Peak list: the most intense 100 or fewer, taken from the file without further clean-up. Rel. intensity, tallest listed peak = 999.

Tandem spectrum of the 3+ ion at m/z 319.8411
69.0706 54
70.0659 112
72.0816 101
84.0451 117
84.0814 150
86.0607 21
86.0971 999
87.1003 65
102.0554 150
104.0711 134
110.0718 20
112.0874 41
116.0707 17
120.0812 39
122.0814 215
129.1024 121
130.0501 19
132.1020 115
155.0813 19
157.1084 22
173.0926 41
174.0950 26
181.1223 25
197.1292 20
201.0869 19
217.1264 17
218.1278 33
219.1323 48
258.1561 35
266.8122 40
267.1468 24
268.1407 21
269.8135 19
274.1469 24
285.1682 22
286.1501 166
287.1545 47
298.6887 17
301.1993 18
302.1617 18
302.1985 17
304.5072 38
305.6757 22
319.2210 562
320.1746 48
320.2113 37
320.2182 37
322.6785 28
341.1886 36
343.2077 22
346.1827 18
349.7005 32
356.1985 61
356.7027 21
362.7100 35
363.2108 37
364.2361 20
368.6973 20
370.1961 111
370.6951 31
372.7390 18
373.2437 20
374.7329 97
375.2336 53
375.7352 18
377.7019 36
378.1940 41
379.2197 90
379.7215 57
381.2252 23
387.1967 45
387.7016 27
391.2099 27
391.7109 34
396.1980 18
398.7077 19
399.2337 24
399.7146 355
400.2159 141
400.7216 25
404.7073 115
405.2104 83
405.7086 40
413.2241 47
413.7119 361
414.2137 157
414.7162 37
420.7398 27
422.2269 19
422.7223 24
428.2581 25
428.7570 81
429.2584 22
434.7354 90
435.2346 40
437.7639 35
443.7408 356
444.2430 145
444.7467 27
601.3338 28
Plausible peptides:
  AERPRESL | 0.99
PTMs: none | Elemental formula: C39H68N14O14 | Mass error: -2.6 ppm | Share of listed intensity explained: 51% | Organism: Homo sapiens | Order not shown by the fragments: P4-R5
Labelled peaks: 132.1020: y(1) | 219.1323: y(2) | 601.3338: y(5) | 379.2197: y(6)^2 | 443.7408: y(7)^2 | 201.0869: b(2) | 305.6757: b(5)^2 | 370.1961: b(6)^2 | 413.7119: b(7)^2 | 434.7354: y(7)-H2O^2 | 404.7073: b(7)-H2O^2 | 173.0926: a(2) | 258.1561: internal ER-CO | 268.1407: internal ER-H2O | 286.1501: internal ER | 70.0659: Imm-P | 84.0451: Imm-E-H2O | 86.0971: Imm-L/I | 102.0554: Imm-E | 112.0874: Imm-R-NH3 | 87.1003: Imm-L/I+i | 287.1545: internal ER+i | 370.6951: b(6)^2+i | 379.7215: y(6)^2+i | 405.2104: b(7)-H2O^2+i | 405.7086: b(7)-H2O^2+2i | 414.2137: b(7)^2+i | 414.7162: b(7)^2+2i | 435.2346: y(7)-H2O^2+i | 444.2430: y(7)^2+i | 444.7467: y(7)^2+2i

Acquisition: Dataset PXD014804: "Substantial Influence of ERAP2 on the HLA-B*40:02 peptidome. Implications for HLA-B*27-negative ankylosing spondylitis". Sample organism: Homo sapiens. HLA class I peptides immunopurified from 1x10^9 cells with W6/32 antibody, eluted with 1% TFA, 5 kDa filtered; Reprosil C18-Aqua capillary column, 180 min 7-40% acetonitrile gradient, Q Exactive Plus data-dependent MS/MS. Recorded for this sample: strain: HMy2.C1R transfected with HLA-B*40:02; material: B lymphoblastoid cells; extract: HLA class I-bound peptides (W6/32 immunoaffinity, acid elution). The samples were not digested with a protease. Fragmentation | HCD.